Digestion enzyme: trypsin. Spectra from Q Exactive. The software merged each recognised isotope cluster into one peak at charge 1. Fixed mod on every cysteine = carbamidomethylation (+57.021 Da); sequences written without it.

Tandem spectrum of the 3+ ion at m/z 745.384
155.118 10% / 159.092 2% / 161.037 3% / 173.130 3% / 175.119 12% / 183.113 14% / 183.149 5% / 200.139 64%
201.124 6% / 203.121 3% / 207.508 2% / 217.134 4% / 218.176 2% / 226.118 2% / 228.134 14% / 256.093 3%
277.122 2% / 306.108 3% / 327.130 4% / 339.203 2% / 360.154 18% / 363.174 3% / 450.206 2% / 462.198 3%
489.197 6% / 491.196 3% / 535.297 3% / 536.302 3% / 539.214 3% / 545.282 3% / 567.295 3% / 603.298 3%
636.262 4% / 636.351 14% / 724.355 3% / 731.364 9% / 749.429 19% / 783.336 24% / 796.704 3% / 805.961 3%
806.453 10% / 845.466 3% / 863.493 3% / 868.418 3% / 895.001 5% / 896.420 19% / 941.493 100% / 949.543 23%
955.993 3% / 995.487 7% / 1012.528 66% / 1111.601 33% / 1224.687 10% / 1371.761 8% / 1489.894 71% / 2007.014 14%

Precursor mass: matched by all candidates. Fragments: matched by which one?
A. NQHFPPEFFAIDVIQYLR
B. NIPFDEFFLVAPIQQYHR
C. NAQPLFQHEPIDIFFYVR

Which one? B, NIPFDEFFLVAPIQQYHR. Counting the matched b and y ions gives 1 for A, 10 for B and 1 for C.

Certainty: 99%
Ions assigned:
  175.119 y1
  603.298 y4
  731.364 y5
  941.493 y7
  1012.528 y8
  1111.601 y9
  1224.687 y10
  1371.761 y11
  2007.014 y16
  228.134 b2
  200.139 a2
  339.203 PIQ internal
  360.154 PFD internal
  489.197 PFDE internal
  539.214 FDEF internal
  783.336 PFDEFF internal